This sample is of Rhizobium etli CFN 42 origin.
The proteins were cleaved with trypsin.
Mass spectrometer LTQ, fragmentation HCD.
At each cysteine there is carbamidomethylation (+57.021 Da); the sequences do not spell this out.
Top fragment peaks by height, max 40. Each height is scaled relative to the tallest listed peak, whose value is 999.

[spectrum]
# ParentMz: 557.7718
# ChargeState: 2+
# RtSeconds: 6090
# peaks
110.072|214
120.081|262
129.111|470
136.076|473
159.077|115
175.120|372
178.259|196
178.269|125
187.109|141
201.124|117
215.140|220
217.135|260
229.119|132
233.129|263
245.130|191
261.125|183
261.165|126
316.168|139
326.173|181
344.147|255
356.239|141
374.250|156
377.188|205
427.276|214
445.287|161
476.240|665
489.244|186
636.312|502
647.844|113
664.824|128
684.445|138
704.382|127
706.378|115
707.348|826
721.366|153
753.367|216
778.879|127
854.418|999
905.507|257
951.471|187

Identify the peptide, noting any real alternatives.
* YPFAFANER, 99%

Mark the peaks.
immonium F	120.08
immonium Y	136.08
y1	175.12
int(PF-CO)	217.14
a2	233.13
int(PF)	245.13
b2	261.13
int(PFA)	316.17
y8^2+	476.24
y4	489.24
y5	636.31
y6	707.35
y7	854.42
y8	951.47

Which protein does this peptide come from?
Bacterial type II secretion system protein (RHE_PE00150, Q2K0E2), residues 192 to 200.

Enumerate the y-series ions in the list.
y1, y4, y5, y6, y7 and y8.

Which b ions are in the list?
b2.